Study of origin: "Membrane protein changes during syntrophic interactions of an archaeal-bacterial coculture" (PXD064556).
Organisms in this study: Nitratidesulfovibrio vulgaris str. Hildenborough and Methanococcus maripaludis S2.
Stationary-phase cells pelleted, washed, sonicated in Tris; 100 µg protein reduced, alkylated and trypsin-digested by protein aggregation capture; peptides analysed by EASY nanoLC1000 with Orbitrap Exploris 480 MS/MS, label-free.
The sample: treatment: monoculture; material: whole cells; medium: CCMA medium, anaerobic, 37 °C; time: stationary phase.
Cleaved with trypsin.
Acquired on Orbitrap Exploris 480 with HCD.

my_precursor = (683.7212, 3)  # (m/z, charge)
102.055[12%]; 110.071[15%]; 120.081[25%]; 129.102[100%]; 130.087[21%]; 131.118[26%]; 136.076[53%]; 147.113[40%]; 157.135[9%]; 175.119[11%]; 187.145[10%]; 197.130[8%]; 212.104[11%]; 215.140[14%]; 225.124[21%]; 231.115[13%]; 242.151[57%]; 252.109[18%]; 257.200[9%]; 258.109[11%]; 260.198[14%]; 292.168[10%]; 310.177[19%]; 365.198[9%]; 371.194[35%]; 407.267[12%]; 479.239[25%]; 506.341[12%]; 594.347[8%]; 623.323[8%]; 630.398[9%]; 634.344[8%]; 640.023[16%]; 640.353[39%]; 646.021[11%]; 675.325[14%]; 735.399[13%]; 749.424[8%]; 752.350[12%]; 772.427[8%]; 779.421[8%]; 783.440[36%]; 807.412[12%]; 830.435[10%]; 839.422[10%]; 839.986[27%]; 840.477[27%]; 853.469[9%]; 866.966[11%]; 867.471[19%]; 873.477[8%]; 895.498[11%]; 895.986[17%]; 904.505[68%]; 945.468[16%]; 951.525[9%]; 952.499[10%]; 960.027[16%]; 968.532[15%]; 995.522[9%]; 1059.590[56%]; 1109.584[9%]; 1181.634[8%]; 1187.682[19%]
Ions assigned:
- y(1)+, 147.113
- y(2)+, 260.198
- y(3)+, 407.267
- y(4)+, 506.341
- y(6)+, 735.399
- y(9)+, 1059.590
- y(10)+, 1187.682
- y(10)++, 594.347
- y(13)++, 783.440
- y(14)++, 839.986
- y(15)++, 904.505
- y(16)++, 968.532
- y(16)+++, 646.021
- b(2)+, 242.151
- b(3)+, 371.194
- y(1)-H2O+, 129.102
- y(1)-NH3+, 130.087
- y(15)-H2O++, 895.498
- y(15)-NH3++, 895.986
- y(16)-NH3++, 960.027
- b(2)-NH3+, 225.124
- PN internal, 212.104
- KK internal, 257.200
- QE internal, 258.109
- YK internal, 292.168
- immonium E, 102.055
- immonium F, 120.081
- immonium Y, 136.076
Candidate sequences:
* IQEISYKKPNLNDVFIK 99%
PTMs: none
Calculated mass: 2048.1306 Da
Explained intensity: 61%
Bonds covered: 11 of 16
Protein match: ABC transporter ATP binding protein family member (MMP0167, Q6M0V1)
Residues: 280-296
Taxon: Methanococcus maripaludis
Order not shown by the fragments: S5-K7, P9-L11, N12-D13